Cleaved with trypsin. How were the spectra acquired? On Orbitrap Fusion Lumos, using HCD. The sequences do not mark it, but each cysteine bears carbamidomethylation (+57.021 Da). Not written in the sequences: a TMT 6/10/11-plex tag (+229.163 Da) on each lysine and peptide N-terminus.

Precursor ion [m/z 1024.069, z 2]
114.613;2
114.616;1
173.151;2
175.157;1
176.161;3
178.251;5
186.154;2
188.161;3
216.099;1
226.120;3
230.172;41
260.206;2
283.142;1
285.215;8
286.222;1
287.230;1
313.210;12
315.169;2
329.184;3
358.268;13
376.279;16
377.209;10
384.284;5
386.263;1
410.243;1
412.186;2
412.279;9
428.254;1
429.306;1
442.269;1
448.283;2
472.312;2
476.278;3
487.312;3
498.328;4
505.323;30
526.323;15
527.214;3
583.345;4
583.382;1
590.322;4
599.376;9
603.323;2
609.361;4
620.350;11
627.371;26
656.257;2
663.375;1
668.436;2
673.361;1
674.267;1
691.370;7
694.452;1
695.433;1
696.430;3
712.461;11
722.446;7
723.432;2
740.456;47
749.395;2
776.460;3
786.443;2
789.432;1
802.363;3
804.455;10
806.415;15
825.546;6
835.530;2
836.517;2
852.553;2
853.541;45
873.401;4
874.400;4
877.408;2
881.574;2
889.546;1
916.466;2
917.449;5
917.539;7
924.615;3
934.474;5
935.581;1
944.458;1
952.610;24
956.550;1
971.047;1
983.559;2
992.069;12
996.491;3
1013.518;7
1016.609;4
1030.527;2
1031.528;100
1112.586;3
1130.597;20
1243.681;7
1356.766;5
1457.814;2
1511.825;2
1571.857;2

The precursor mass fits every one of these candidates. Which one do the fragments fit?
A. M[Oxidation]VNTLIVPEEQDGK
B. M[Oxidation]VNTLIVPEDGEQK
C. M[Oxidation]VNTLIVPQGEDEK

Pick C, M[Oxidation]VNTLIVPQGEDEK. Totals of matched b and y ions: 15 for A, 15 for B and 19 for C.

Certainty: 99%
Assignments:
- 216.099: int. NT
- 226.120: int. PQ
- 230.172: whole tag
- 283.142: int. PQG
- 315.169: int. VNT
- 329.184: int. NTL
- 358.268: y1-H2O
- 376.279: y1
- 377.209: b1
- 412.186: int. PQGE
- 412.279: b2-CH4SO
- 428.254: int. VNTL
- 442.269: int. NTLI
- 448.283: a2
- 476.278: b2
- 487.312: y2-H2O
- 505.323: y2
- 526.323: b3-CH4SO
- 527.214: int. PQGED
- 590.322: b3
- 603.323: y3-NH3
- 620.350: y3
- 627.371: b4-CH4SO
- 656.257: int. PQGEDE
- 663.375: a4
- 673.361: b4-H2O
- 691.370: b4
- 740.456: b5-CH4SO
- 749.395: y4
- 776.460: a5
- 786.443: b5-H2O
- 804.455: b5
- 806.415: y5
- 853.541: b6-CH4SO
- 889.546: a6
- 916.466: y6-H2O
- 917.449: y6-NH3
- 917.539: b6
- 934.474: y6
- 952.610: b7-CH4SO
- 992.069: precursor-CH4SO++
- 1013.518: y7-H2O
- 1016.609: b7
- 1031.528: y7
- 1112.586: y8-H2O
- 1130.597: y8
- 1243.681: y9
- 1356.766: y10
- 1457.814: y11
- 1571.857: y12